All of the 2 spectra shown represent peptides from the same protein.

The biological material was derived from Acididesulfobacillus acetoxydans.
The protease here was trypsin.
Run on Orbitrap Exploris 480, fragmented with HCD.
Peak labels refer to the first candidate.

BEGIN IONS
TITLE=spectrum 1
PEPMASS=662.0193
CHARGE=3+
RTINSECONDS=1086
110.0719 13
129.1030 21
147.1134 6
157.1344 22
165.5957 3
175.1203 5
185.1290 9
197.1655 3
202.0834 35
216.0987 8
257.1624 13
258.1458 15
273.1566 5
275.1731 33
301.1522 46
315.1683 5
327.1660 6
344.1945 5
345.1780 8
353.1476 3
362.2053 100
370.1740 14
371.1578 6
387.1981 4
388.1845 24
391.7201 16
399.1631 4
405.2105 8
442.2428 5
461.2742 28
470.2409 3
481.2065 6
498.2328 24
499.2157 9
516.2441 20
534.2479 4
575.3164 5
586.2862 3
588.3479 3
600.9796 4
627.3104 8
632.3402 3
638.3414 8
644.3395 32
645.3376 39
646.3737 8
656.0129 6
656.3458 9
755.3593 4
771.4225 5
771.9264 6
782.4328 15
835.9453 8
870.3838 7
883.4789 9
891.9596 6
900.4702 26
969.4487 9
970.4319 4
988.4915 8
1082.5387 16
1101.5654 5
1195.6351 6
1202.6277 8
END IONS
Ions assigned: 175.1203 y1 | 588.3479 y5 | 782.4328 y7 | 391.7201 y7 2+ | 883.4789 y8 | 442.2428 y8 2+ | 771.4225 y14 2+ | 835.9453 y15 2+ | 900.4702 y16 2+ | 638.3414 y17 3+ | 185.1290 b2 | 656.3458 b6 | 988.4915 b9 | 1101.5654 b10 | 1202.6277 b11 | 891.9596 y16-NH3 2+ | 157.1344 a2 | 656.0129 precursor-H2O 3+ | 301.1522 int QAT | 110.0719 imm(H) | 771.9264 y14 2+ iso1
Proposed peptide: ALEEGRFGQLTHGQATIR
Conf.: 99%
Runners-up: nothing close
Probably co-isolated: KIIVDTYGGMAR [z=2] - 755.3593 y7 | 870.3838 y8 | 969.4487 y9 | 1082.5387 y10

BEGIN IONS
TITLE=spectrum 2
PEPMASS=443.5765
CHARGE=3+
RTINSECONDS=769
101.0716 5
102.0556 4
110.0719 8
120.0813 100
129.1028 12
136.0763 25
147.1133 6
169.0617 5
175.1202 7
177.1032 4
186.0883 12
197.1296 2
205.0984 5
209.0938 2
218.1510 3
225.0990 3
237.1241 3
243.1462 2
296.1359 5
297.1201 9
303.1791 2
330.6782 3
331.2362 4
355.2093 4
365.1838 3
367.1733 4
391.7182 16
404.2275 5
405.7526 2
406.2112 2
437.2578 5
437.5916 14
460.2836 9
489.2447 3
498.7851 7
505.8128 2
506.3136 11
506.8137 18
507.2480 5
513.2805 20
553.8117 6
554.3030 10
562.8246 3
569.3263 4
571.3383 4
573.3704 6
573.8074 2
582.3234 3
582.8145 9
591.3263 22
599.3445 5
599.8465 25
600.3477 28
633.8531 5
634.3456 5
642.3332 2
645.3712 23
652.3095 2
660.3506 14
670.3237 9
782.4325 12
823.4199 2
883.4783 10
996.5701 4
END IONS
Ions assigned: 175.1202 y1 | 645.3712 y6 | 782.4325 y7 | 391.7182 y7 2+ | 883.4783 y8 | 996.5701 y9 | 498.7851 y9 2+ | 591.3263 y11 2+ | 205.0984 b2 | 553.8117 y10-H2O 2+ | 554.3030 y10-NH3 2+ | 582.3234 y11-H2O 2+ | 582.8145 y11-NH3 2+ | 177.1032 a2 | 186.0883 int GQ | 296.1359 int THG | 101.0716 imm(Q) | 110.0719 imm(H) | 120.0813 imm(F)
Proposed peptide: FGQLTHGQATIR
Conf.: 99%
Runners-up: nothing close
Probably co-isolated: NKYTYFASHAK [z=3] - 147.1133 y1 | 218.1510 y2 | 243.1462 b2 | 355.2093 y3 | 406.2112 b3 | 513.2805 y5 | 660.3506 y6 | 670.3237 b5 | 823.4199 y7

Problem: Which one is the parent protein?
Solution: Myo-inositol 2-dehydrogenase (DEACI_0262, A0A8S0XAA5).

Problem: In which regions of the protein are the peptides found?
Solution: ALEEGRFGQLTHGQATIR (142-159), FGQLTHGQATIR (148-159).

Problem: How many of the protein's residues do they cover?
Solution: The protein has 354 residues and they cover 18 of them (5%).